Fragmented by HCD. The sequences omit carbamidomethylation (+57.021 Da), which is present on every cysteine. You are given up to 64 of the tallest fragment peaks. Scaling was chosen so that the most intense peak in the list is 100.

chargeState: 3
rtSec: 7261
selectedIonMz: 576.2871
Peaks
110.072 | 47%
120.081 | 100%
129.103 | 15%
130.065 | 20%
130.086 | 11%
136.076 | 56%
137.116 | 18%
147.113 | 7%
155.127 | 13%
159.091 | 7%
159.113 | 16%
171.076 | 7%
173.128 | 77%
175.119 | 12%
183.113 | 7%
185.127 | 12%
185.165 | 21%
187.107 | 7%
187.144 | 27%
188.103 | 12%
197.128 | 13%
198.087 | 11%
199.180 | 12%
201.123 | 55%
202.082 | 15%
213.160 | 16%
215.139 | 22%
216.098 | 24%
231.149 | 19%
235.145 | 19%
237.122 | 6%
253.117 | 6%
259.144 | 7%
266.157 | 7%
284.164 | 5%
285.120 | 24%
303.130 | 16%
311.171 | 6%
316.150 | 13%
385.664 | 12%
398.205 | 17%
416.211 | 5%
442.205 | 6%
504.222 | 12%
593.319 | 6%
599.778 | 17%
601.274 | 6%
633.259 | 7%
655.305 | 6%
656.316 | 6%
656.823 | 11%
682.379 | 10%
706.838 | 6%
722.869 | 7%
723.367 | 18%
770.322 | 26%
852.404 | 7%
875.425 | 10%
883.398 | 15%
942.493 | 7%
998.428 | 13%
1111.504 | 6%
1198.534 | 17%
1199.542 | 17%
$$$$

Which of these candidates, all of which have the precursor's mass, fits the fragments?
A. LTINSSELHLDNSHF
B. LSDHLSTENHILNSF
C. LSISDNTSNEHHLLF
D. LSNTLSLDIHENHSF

LSNTLSLDIHENHSF, listed as D. A count of matched b and y ions gives 5 for A, 6 for B, 4 for C and 15 for D.

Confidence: 0.99
Annotated peaks:
253.117 y2
504.222 y4
633.259 y5
770.322 y6
385.664 y6(2+)
883.398 y7
442.205 y7(2+)
998.428 y8
1111.504 y9
1198.534 y10
599.778 y10(2+)
656.316 y11(2+)
706.838 y12(2+)
201.123 b2
416.211 b4
183.113 b2-H2O
398.205 b4-H2O
173.128 a2
187.144 TL-CO internal
188.103 NT-CO internal
197.128 TL-H2O internal
198.087 NT-H2O internal
202.082 SN internal
215.139 TL internal
216.098 NT internal
285.120 SNT-H2O internal
303.130 SNT internal
316.150 SLD internal
110.072 imm(H)
120.081 imm(F)
1199.542 y10 M+1